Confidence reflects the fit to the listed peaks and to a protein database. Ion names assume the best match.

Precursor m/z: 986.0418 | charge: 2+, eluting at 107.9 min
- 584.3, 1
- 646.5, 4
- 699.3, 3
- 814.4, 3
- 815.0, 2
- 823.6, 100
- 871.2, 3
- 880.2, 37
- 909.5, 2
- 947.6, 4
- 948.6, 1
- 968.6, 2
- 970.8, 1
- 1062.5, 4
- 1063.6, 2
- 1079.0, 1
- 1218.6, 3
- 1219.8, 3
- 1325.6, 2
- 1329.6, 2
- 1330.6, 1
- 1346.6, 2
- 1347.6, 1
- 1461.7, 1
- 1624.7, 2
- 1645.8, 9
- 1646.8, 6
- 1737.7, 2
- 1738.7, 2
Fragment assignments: 646.5 -> y5; 947.6 -> y8 +STI; 1062.5 -> y9 +D; 1218.6 -> y11 +GV; 1346.6 -> y12 +Q; 1645.8 -> y15 +PSD; 823.6 -> y15++; 880.2 -> y16++ +L; 909.5 -> b9; 1325.6 -> b13; 1624.7 -> b15 +WL; 1737.7 -> b16 +L; 814.4 -> y15-H2O++; 871.2 -> y16-H2O++; 948.6 -> y8 M+1; 1063.6 -> y9 M+1; 1219.8 -> y11 M+1; 1347.6 -> y12 M+1; 1646.8 -> y15 M+1; 1738.7 -> b16 M+1
Rank 1: VILPSDQGVDSTIWLLSK (0.99)
Elemental formula: C90H147N21O28
Calculated mass: 1970.0724 Da
Error: -1.7 ppm
Intensity explained: 93%
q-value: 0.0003
Precursor neutral mass: 1970.069 Da

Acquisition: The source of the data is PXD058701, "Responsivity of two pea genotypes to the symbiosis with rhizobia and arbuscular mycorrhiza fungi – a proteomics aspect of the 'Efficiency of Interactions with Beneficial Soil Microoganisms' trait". The sample material stems from Lathyrus oleraceus. Sample details: strain: k-3358 (low responsive); material: root; treatment: non-inoculated control; time: 4 weeks growth; medium: non-sterile soil. Proteolysis was carried out with trypsin. Instrument: LTQ Orbitrap (fragmentation by CID). Low-resolution MS/MS; allow 0.5 m/z on fragment masses.